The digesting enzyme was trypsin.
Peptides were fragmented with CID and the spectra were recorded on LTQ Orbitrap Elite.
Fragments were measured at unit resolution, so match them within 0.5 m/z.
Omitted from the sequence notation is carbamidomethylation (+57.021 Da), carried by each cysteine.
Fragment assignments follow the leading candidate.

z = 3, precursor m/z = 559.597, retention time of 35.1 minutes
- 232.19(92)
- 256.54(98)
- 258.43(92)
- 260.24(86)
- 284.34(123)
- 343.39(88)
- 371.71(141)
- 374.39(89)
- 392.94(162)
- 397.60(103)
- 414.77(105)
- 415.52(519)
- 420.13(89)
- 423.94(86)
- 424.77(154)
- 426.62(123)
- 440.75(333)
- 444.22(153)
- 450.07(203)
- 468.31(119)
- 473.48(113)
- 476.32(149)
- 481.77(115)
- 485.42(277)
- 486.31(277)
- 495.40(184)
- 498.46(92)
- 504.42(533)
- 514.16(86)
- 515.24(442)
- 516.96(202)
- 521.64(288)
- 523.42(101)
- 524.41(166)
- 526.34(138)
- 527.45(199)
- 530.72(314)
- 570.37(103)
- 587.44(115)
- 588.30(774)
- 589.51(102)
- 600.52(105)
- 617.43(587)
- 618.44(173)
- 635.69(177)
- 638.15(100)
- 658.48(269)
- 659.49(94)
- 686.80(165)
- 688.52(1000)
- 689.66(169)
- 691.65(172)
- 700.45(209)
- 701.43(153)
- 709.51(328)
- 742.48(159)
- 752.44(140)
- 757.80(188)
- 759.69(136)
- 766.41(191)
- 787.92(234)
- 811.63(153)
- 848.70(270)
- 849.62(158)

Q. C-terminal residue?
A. Lysine, written K.

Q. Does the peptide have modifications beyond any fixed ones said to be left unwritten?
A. None to report.

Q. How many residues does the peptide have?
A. Residue count: 16.

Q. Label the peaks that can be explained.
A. 688.52: y6, 588.30: b6, 617.43: y5, 504.42: y4, 415.52: b9²⁺, 709.51: b14²⁺, 530.72: b11²⁺ or y15³⁺, 495.40: b10²⁺, 618.44: y5 iso1, 689.66: y6 iso1, 742.48: b8, 371.71: b8²⁺, 468.31: y8²⁺, 587.44: b12²⁺, 570.37: b6-H2O, 343.39: b7²⁺, 260.24: y2

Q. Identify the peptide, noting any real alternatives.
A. SGEKGEPGSCALDEIK, 99%